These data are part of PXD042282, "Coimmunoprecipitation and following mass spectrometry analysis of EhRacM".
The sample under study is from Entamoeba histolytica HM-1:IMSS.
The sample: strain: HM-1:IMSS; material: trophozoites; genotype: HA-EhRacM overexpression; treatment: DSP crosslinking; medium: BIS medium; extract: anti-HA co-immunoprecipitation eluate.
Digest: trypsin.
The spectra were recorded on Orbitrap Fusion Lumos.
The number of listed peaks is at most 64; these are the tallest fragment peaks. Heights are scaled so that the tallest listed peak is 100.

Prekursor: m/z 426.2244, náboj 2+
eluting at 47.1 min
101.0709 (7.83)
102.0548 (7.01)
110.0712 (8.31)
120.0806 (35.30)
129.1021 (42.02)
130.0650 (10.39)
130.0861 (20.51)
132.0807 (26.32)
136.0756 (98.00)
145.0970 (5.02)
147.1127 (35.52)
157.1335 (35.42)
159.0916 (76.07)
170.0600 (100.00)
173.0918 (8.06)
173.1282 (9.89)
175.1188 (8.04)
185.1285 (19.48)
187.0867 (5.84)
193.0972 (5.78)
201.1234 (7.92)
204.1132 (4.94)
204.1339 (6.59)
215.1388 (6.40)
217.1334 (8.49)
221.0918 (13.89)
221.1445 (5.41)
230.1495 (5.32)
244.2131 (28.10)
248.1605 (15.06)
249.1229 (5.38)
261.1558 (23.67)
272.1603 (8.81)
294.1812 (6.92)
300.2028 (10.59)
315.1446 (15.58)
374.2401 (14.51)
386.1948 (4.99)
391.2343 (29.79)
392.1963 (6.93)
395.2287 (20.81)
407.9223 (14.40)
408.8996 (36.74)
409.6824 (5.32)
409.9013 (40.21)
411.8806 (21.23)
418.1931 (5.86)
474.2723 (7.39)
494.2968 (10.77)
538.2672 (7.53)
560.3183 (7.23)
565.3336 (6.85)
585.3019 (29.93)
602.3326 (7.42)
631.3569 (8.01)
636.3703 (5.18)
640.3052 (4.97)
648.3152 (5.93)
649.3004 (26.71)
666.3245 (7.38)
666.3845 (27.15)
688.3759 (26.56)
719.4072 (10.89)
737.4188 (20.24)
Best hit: YGAWIGGK
Estimated confidence: 0.99
PTMs: none | Molecular formula: C41H58N10O10 | Precursor mass error: +0.6 ppm | Intensity explained: 35% | Residues whose order the peaks leave open: none
Fragment ions: {"129.1021": "y1-H2O", "130.0861": "y1-NH3", "136.0756": "immonium Y", "147.1127": "y1", "159.0916": "immonium W", "193.0972": "a2", "204.1339": "y2", "221.0918": "b2", "261.1558": "y3", "315.1446": "internal GAW", "374.2401": "y4", "560.3183": "y5", "631.3569": "y6", "648.3152": "b6", "688.3759": "y7"}
Looks chimeric with: LATAVFTK/2 at m/z 425.76, with b2 185.1285, y2 248.1605, y3 395.2287, y4 494.2968, y5 565.3336, y6 666.3845, y7 737.4188